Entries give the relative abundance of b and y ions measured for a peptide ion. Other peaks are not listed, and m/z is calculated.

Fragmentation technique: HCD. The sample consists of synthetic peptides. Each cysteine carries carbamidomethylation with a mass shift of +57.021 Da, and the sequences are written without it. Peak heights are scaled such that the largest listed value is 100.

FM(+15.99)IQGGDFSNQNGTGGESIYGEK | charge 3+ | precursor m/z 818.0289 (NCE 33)
147.1128 33 (y1)
276.1554 7 (y2)
295.1111 100 (b2)
333.1768 45 (y3)
408.1952 38 (b3)
496.2402 74 (y4)
536.2537 16 (b4)
609.3243 13 (y5)
696.3563 35 (y6)
765.3236 26 (b7)
825.3989 11 (y7)
882.4203 29 (y8)
912.3920 10 (b8)
939.4418 86 (y9)
999.4241 4 (b9)
1040.4895 23 (y10)
1079.4878 26 (y21(2+))
1097.5110 42 (y11)
1211.5538 32 (y12)

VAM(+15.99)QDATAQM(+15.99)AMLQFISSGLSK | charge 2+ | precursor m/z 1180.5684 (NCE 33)
147.1128 40 (y1)
171.1128 100 (b2)
234.1448 30 (y2)
318.1482 27 (b3)
404.2504 21 (y4)
491.2824 22 (y5)
578.3144 51 (y6)
691.3985 26 (y7)
838.4669 28 (y8)
1079.6095 21 (y10)

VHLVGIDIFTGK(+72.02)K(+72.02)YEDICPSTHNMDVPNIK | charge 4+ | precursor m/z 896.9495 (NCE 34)
147.1128 19 (y1)
237.1346 48 (b2)
260.1969 18 (y2)
350.2187 53 (b3)
374.2398 7 (y3)
449.2871 21 (b4)
471.2926 100 (y4)
506.3085 17 (b5)
548.3135 4 (b10(2+))
570.3610 32 (y5)
619.3926 22 (b6)
676.8350 22 (y12(2+))
685.3879 7 (y6)
734.4196 57 (b7)
816.4284 8 (y7)
847.5036 35 (b8)
930.4713 12 (y8)
994.5720 19 (b9)
1067.5303 16 (y9)
1095.6198 10 (b10)
1152.6411 9 (b11)
1168.5779 7 (y10)
1255.6100 6 (y11)
1352.6627 39 (y12)

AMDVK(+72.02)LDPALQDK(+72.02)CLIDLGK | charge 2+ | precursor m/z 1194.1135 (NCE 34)
147.1128 96 (y1)
203.0849 41 (b2)
204.1343 57 (y2)
317.2183 41 (y3)
318.1118 100 (b3)
417.1802 71 (b4)
432.2453 63 (y4)
617.2963 41 (b5)

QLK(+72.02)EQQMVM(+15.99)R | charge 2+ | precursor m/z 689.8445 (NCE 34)
175.1190 65 (y1)
242.1499 26 (b2)
322.1544 40 (y2)
421.2228 39 (y3)
442.2660 28 (b3)
529.2710 6 (b8(2+))
552.2632 45 (y4)
569.2732 6 (y8(2+))
571.3086 6 (b4)
680.3218 45 (y5)
808.3804 61 (y6)
937.4230 100 (y7)
1137.5391 60 (y8)

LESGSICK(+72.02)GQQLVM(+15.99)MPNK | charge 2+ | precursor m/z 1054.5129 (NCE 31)
147.1128 7 (y1)
243.1339 22 (b2)
261.1557 14 (y2)
358.2085 100 (y3)
387.1874 30 (b4)
489.2490 27 (y4)
502.7395 8 (b9(2+))
581.2914 2 (y10(2+))
587.3035 1 (b6)
636.2844 44 (y5)
735.3528 8 (y6)
747.3342 6 (b7)
848.4368 10 (y7)
947.4503 3 (b8)
976.4954 11 (y8)
1004.4717 2 (b9)
1104.5540 8 (y9)
1161.5754 46 (y10)
1361.6915 14 (y11)
1778.8597 4 (y15)

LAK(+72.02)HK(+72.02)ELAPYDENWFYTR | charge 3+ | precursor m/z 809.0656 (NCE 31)
175.1190 33 (y1)
185.1284 18 (b2)
276.1666 27 (y2)
293.6528 1 (y4(2+))
361.7134 6 (b5(2+))
385.2445 6 (b3)
386.6925 2 (y5(2+))
426.2347 57 (b6(2+))
439.2299 53 (y3)
482.7767 17 (b7(2+))
508.2352 1 (y7(2+))
518.2953 14 (b8(2+))
522.3035 16 (b4)
566.8217 5 (b9(2+))
586.2984 72 (y4)
647.2804 1 (y9(2+))
695.8068 64 (y10(2+))
705.8668 2 (b11(2+))
722.4196 25 (b5)
731.3253 3 (y11(2+))
770.3881 4 (b12(2+))
772.3777 46 (y5)
827.4096 2 (b13(2+))
851.4622 89 (b6)
852.3887 1 (y13(2+))
886.4206 48 (y6)
920.4492 1 (b14(2+))
952.4467 1 (y14(2+))
964.5462 65 (b7)
1015.4632 36 (y7)
1035.5834 100 (b8)
1130.4901 77 (y8)
1156.5527 2 (y17(2+))
1293.5535 37 (y9)
1295.6995 3 (b10)
1390.6062 74 (y10)
1410.7263 1 (b11)
1461.6433 2 (y11)
1539.7689 1 (b12)
1574.7274 1 (y12)

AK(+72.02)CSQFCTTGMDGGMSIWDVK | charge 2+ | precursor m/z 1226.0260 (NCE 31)
147.1128 35 (y1)
246.1812 55 (y2)
272.1605 100 (b2)
361.2082 47 (y3)
519.2231 1 (b4)
547.2875 93 (y4)
607.2524 1 (b10(2+))
648.2916 8 (y12(2+))
660.3715 20 (y5)
747.4036 34 (y6)
749.3392 7 (y14(2+))
794.3502 1 (b6)
878.4440 9 (y7)
896.3439 1 (b16(2+))
902.8888 1 (y16(2+))
935.4655 12 (y8)
954.3808 1 (b7)
992.4870 36 (y9)
1055.4285 1 (b8)
1107.5139 27 (y10)
1156.4762 1 (b9)
1238.5544 9 (y11)
1295.5759 33 (y12)
1396.6235 22 (y13)
1459.5651 1 (b12)
1497.6713 20 (y14)
1516.5865 1 (b13)
1573.6080 1 (b14)
1704.6484 1 (b15)
1904.7645 1 (b17)

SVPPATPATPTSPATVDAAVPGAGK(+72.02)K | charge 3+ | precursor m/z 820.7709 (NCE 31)
147.1128 55 (y1)
187.1077 5 (b2)
284.1605 11 (b3)
347.2289 100 (y2)
364.7187 2 (y7(2+))
404.2504 6 (y3)
532.3090 3 (y5)
553.2980 9 (b6)
629.3617 74 (y6)
677.3723 2 (y14(2+))
728.4301 16 (y7)
799.4672 9 (y8)
822.4356 34 (b9)
870.5043 8 (y9)
919.4883 2 (b10)
985.5313 12 (y10)
1020.5360 5 (b11)
1040.5497 1 (y22(2+))
1084.5997 7 (y11)
1107.5681 3 (b12)
1137.6024 1 (y24(2+))
1185.6473 1 (y12)
1204.6208 1 (b13)
1275.6580 1 (b14)
1353.7373 1 (y14)
1541.8170 1 (y16)
1661.8381 1 (b18)

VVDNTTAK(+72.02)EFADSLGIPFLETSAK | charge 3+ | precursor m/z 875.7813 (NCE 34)
147.1128 7 (y1)
199.1441 6 (b2)
218.1499 5 (y2)
305.1819 13 (y3)
314.1711 3 (b3)
406.2296 15 (y4)
428.2140 2 (b4)
446.7424 11 (y8(2+))
451.2349 2 (b8(2+))
515.7562 3 (b9(2+))
529.2617 5 (b5)
535.2722 10 (y5)
630.3093 2 (b6)
648.3563 14 (y6)
701.3464 4 (b7)
725.8384 2 (b13(2+))
795.4247 10 (y7)
867.4332 2 (b16(2+))
892.4775 100 (y8)
901.4625 5 (b8)
1005.5615 7 (y9)
1030.5051 10 (b9)
1062.5830 40 (y10)
1175.6670 5 (y11)
1177.5735 3 (b10)
1248.6107 2 (b11)
1262.6991 4 (y12)
1377.7261 3 (y13)

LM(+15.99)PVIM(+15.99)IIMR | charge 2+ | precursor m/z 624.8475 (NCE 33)
175.1190 20 (y1)
261.1267 32 (b2)
306.1594 3 (y2)
419.2435 3 (y3)
457.2479 7 (b4)
494.7878 30 (y8(2+))
532.3276 10 (y4)
570.3320 5 (b5)
679.3630 13 (y5)
792.4470 35 (y6)
891.5154 8 (y7)
988.5682 100 (y8)

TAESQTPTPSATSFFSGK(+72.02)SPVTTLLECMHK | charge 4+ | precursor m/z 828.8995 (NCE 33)
147.1128 55 (y1)
173.0921 100 (b2)
284.1717 39 (y2)
302.1347 42 (b3)
389.1667 12 (b4)
415.2122 17 (y3)
517.2253 30 (b5)
566.7781 16 (y9(2+))
618.2729 78 (b6)
685.3410 18 (y17(3+))
816.3734 62 (b8)
836.9235 15 (y14(2+))
1000.4582 23 (b10)
1071.4952 33 (b11)
1172.5430 12 (b12)
1406.6434 13 (b14)

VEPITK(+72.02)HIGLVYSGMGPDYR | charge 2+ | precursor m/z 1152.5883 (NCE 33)
175.1190 11 (y1)
229.1183 13 (b2)
326.1711 8 (b3)
338.1823 98 (y2)
439.2551 2 (b4)
540.3028 2 (b5)
550.2620 4 (y4)
607.2834 9 (y5)
738.3239 3 (y6)
740.4189 7 (b6)
782.8824 11 (y14(2+))
795.3454 11 (y7)
877.4778 19 (b7)
882.3774 15 (y8)
882.9406 5 (y15(2+))
933.4644 8 (y16(2+))
990.5618 11 (b8)
1038.5327 23 (y18(2+))
1045.4408 27 (y9)
1047.5834 6 (b9)
1144.5092 22 (y10)
1160.6674 5 (b10)
1257.5933 12 (y11)
1259.7358 4 (b11)
1314.6147 100 (y12)
1427.6987 52 (y13)
1564.7577 43 (y14)
1764.8738 11 (y15)
1865.9214 7 (y16)
1966.9943 1 (b18)